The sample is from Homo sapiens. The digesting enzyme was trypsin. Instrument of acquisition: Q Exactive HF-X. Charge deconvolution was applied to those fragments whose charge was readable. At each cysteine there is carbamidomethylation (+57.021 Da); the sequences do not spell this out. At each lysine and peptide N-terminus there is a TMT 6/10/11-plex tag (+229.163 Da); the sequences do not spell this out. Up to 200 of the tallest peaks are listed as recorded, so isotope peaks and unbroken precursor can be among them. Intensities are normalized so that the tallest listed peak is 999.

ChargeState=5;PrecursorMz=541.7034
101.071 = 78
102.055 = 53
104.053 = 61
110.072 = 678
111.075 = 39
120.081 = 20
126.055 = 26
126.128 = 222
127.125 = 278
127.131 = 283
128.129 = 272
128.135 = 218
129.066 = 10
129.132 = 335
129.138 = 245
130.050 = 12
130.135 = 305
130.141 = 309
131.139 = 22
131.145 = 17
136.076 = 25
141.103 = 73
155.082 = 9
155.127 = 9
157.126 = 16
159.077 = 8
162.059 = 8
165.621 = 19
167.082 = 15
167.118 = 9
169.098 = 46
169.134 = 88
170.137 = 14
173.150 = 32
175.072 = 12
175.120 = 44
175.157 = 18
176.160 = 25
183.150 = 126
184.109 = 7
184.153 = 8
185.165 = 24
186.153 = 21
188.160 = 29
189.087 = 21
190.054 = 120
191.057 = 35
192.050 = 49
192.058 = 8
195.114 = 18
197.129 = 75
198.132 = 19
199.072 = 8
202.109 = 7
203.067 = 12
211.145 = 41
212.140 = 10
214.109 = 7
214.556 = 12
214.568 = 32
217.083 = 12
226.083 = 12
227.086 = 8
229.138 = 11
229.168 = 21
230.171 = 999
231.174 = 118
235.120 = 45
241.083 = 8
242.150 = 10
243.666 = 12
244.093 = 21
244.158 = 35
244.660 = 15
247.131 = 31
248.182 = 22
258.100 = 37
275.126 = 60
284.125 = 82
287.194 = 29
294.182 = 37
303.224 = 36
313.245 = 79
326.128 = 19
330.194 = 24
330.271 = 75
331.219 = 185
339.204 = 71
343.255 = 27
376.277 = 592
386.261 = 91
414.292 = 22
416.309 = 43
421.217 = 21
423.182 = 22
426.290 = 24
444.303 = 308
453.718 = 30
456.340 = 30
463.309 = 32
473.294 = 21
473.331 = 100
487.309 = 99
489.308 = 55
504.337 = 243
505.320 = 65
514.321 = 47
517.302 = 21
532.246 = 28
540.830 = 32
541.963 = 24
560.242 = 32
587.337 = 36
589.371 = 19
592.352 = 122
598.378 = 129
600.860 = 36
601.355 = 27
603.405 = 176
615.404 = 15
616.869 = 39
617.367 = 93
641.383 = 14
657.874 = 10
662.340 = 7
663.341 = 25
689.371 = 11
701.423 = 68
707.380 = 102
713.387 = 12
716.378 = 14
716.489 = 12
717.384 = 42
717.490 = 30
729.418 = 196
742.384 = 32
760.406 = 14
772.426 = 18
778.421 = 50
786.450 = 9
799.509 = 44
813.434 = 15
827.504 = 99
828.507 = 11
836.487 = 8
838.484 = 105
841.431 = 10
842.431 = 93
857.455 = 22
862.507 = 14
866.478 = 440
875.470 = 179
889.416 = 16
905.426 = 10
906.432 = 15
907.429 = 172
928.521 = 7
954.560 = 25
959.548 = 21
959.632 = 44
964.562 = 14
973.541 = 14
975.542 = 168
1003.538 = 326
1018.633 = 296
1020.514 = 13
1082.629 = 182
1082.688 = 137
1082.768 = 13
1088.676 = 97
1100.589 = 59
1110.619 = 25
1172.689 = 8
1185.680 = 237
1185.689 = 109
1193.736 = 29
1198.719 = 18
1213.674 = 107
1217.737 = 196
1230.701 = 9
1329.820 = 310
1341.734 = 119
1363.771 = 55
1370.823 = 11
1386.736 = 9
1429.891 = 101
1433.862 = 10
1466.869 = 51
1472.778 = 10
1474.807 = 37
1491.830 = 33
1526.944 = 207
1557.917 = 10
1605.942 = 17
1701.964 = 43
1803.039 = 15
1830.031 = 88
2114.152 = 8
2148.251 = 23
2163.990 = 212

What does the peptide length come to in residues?
The peptide is 18 residues long.

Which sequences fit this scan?
TLPGMHHPIQMKPADSEK (prob. 99%)

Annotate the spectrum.
imm. Q 101.071, imm. E 102.055, imm. M 104.053, imm. H 110.072, imm. H iso1 111.075, tag reporter 126.128, tag reporter 127.125, tag reporter 127.131, tag reporter 128.129, tag reporter 128.135, tag reporter 129.132, tag reporter 129.138, tag reporter 130.135, tag reporter 130.141, tag reporter 131.139, tag reporter 131.145, tag ion 230.171, tag ion iso1 231.174, y2-18(2+) 244.158, y2-18(2+) iso1 244.660, internal PAD 284.125, a1 303.224, internal GMH 326.128, b1 331.219, internal PIQ 339.204, y1 376.277, a2 416.309, internal PGMH 423.182, b2-18 426.290, b2 444.303, y2-18 487.309, y2 505.320, internal PGMHH 560.242, y3 592.352, b4 598.378, y7(2+) 616.869, internal QMK 617.367, internal KPAD 641.383, y4-18 689.371, a5 701.423, y4 707.380, b5 729.418, y5-18 760.406, y5 778.421, internal PIQMK 827.504, internal PIQMK iso1 828.507, a6 838.484, y6-18 857.455, b6 866.478, y6 875.470, a7 975.542, b7 1003.538, b8 1100.589, a9 1185.680, b9 1213.674, b10 1341.734, y8 1363.771, b11 1472.778, y9-17 1474.807, y9 1491.830, y11 1701.964, b12 1830.031

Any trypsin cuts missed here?
None present.

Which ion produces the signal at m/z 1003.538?
mz=1003.538; ion=b7; description=the first 7 residues (TLPGMHH), charge 1+

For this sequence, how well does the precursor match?
The calculated m/z is 541.7035, so the error is -0.1 ppm.